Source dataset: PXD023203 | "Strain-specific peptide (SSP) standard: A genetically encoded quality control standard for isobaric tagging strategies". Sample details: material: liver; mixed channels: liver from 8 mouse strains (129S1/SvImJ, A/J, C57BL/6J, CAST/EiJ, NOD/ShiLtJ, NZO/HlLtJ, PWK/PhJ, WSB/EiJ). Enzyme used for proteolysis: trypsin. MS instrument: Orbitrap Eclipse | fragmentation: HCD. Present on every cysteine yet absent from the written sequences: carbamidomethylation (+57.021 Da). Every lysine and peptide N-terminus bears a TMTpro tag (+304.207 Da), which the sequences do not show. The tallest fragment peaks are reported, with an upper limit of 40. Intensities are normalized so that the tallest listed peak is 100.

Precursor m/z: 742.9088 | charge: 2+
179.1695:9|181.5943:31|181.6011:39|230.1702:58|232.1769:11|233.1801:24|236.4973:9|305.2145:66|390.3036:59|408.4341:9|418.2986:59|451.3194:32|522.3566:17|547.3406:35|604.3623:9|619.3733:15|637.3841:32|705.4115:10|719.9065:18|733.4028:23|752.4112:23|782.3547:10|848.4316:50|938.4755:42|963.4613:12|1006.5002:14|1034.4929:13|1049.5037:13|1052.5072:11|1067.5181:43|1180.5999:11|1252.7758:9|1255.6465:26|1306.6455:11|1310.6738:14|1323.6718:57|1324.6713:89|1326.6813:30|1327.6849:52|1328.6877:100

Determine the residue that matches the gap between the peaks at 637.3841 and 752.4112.
The two peaks differ by 115.0271; this matches aspartate (D), residue mass 115.0269.

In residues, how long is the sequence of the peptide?
8 residues.

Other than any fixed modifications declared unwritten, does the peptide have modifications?
Yes, the peptide carries formylation on S6.

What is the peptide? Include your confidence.
IEGEDS[+27.9949]AK
Match confidence: fairly high

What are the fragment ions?
y1 451.3194, y2 522.3566, y3 637.3841, y4 752.4112, y6 938.4755, y7 1067.5181, b1 418.2986, b2 547.3406, b3 604.3623, b4 733.4028, b5 848.4316, b6 963.4613, b7 1034.4929, y3-18 619.3733, y7-18 1049.5037, a1 390.3036, a4 705.4115, a7 1006.5002, whole tag 305.2145

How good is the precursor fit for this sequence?
The mass error is +1.0 ppm, as the calculated m/z is 742.9080.

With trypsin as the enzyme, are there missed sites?
No missed sites.

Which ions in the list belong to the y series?
y1, y2, y3, y4, y6 and y7.